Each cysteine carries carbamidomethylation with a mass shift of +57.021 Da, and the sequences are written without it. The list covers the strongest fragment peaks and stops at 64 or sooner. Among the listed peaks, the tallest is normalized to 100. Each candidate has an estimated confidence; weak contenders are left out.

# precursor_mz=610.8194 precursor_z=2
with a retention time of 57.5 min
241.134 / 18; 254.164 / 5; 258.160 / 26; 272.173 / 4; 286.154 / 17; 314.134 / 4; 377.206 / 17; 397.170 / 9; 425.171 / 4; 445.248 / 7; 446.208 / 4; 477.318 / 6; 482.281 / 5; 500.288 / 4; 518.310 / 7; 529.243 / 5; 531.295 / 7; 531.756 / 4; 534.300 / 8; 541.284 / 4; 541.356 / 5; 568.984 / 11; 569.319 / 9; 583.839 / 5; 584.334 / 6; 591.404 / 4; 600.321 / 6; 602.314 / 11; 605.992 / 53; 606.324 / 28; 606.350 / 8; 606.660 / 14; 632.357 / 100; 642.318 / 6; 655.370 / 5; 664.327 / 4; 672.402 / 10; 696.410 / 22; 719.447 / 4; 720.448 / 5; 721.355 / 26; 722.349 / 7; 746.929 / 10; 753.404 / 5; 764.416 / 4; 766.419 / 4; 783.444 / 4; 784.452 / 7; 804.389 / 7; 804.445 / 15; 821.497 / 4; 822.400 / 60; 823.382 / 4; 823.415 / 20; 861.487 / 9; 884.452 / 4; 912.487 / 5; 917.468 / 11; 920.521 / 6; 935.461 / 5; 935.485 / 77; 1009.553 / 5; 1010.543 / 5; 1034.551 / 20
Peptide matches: {"WVLTGTWTEK": "confident"}
Theoretical neutral mass: 1219.6237 Da
Error: +0.4 ppm
Intensity explained: 35%
Backbone bonds with an ion: 6 of 9
Precursor neutral mass: 1219.624 Da
Peak assignments: 377.21 is y3, 664.33 is y5, 721.36 is y6, 822.40 is y7, 935.49 is y8, 1034.55 is y9, 286.15 is b2, 500.29 is b4, 804.39 is y7-18, 917.47 is y8-18, 482.28 is b4-18, 258.16 is a2, 602.31 is precursor-17^2

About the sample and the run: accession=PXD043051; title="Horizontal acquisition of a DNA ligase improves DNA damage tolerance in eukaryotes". Sample source (organism): Adineta vaga. Experimental condition: material: whole animal soluble protein extract. Protease for the digest: trypsin. Note that the instrument was timsTOF Pro.